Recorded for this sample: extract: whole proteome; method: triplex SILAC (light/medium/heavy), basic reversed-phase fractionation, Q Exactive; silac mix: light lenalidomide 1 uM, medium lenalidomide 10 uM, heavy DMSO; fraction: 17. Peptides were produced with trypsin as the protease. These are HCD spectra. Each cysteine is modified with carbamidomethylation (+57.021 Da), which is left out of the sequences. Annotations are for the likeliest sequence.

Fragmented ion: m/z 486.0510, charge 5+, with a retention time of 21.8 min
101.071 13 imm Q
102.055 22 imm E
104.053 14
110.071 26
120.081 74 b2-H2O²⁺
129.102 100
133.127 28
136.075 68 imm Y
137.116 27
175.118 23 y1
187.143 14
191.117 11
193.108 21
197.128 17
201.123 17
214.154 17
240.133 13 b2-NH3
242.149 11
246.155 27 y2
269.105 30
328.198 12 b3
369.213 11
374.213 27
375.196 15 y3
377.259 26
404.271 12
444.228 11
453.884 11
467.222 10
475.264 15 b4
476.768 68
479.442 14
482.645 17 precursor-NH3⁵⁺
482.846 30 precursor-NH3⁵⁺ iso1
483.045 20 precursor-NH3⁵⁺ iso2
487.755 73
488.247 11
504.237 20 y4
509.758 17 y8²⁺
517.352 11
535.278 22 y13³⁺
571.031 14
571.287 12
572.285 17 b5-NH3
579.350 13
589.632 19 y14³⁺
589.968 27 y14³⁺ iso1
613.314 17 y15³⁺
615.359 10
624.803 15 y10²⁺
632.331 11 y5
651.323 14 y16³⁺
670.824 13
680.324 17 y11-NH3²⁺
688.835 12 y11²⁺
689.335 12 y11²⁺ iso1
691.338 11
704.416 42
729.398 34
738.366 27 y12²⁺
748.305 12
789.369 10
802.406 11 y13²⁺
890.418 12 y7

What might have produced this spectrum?
* KQAFNAYKVQTEKEEKEEAR, probability 0.99

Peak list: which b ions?
b3 and b4.